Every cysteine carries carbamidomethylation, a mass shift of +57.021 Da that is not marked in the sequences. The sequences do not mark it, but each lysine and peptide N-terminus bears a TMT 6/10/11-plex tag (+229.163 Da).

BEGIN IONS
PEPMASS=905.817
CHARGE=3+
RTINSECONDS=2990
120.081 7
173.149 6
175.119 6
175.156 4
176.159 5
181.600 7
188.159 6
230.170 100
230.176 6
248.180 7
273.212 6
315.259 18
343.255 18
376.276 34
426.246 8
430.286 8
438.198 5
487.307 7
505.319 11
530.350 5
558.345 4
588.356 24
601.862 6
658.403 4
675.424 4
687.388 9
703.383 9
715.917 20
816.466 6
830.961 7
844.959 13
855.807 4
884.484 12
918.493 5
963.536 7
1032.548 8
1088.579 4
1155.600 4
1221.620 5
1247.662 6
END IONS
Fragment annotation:
| m/z | ion |
|---|---|
| 376.276 | y1 +K |
| 505.319 | y2 +E |
| 343.255 | b1 +I |
| 430.286 | b2 +S |
| 487.307 | b3 +G |
| 558.345 | b4 +A |
| 687.388 | b5 +E |
| 601.862 | b8^2+ +GTK |
| 658.403 | b9^2+ +L |
| 715.917 | b10^2+ +D |
| 844.959 | b12^2+ +EE |
| 918.493 | b13^2+ +F |
| 1032.548 | b15^2+ +LD |
| 588.356 | y3-CH4SO |
| 703.383 | y4-CH4SO |
| 816.466 | y5-CH4SO |
| 963.536 | y6-CH4SO |
| 1221.620 | y8-CH4SO |
| 315.259 | a1 |
| 530.350 | a4 |
| 884.484 | precursor-CH4SO^3+ |
| 120.081 | imm(F) |
| 230.170 | tag ion |
Best hit: ISGAEGTKLDEEFLDM(ox)EK
Confidence in the match: 99%
Not ruled out: none
Modified residues: oxidation on M16; Elemental formula: C110[13C]12H198N23[15N]3O40S; Theoretical neutral mass: 2714.4293 Da; Bond coverage: 13 of 17; From protein: Endophilin-A3 (Sh3gl3, O35180); Residues: 21-38; Neutral mass: 2714.429 Da

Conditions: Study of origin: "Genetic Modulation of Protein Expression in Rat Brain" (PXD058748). The sample is from Rattus norvegicus. Experimental condition: material: whole brain. The peptides result from digestion with trypsin. Spectra from Orbitrap Fusion, fragmentation method HCD.